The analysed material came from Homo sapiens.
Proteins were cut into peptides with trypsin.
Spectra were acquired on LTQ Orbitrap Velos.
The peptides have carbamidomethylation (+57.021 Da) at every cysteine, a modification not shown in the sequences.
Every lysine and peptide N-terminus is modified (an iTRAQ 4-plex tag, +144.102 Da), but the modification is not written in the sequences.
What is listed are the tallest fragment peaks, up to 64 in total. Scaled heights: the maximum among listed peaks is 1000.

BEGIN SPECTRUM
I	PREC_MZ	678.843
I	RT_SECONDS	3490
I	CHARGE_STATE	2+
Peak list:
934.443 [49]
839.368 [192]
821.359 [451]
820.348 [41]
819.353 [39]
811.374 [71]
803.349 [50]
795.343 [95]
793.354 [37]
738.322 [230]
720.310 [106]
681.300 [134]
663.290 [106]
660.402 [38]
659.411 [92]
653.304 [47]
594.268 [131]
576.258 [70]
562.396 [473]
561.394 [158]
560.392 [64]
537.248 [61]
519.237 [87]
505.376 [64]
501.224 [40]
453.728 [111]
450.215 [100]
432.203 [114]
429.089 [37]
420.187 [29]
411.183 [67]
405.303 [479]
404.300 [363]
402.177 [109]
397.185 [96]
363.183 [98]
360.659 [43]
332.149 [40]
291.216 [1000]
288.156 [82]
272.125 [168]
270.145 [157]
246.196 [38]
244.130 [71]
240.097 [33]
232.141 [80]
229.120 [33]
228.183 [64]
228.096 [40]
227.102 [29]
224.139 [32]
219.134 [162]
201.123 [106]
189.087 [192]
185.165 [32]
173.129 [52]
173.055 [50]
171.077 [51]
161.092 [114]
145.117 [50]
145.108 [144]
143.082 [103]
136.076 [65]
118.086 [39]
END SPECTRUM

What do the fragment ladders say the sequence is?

For precursor m/z 678.843 and charge 2+: neutral mass 1355.671 Da.

The b-ion series, read from the N-terminus, with a start of 1.007 (one proton):
b1 232.141: +231.134 = S with the terminal +144.10
b2 363.183: +131.042 = M
b3 450.215: +87.032 = S
b4 537.248: +87.033 = S
b5 594.268: +57.020 = G
b6 681.300: +87.032 = S
b7 738.322: +57.022 = G
b8 839.368: +101.046 = T
(MH+ - H2O) less the final b ion: 499.30 = a gap that this step does not resolve

Reading, N- to C-terminus: SMSSGSGT<499.30> (unresolved stretches are given as masses).

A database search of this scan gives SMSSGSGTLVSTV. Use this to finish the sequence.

LVSTV accounts for the 499.30 gap (calc. 499.301).
Peptide mass: 1355.672 Da (calculated).

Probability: 99%
Peak annotations: 118.086 -> y1; 145.108 -> tag ion; 201.123 -> y2-H2O; 219.134 -> y2; 232.141 -> b1; 288.156 -> y3-H2O; 363.183 -> b2; 432.203 -> b3-H2O; 450.215 -> b3; 519.237 -> b4-H2O; 537.248 -> b4; 576.258 -> b5-H2O; 594.268 -> b5; 653.304 -> a6; 663.290 -> b6-H2O; 681.300 -> b6; 720.310 -> b7-H2O; 738.322 -> b7; 811.374 -> a8; 821.359 -> b8-H2O; 839.368 -> b8; 934.443 -> b9-H2O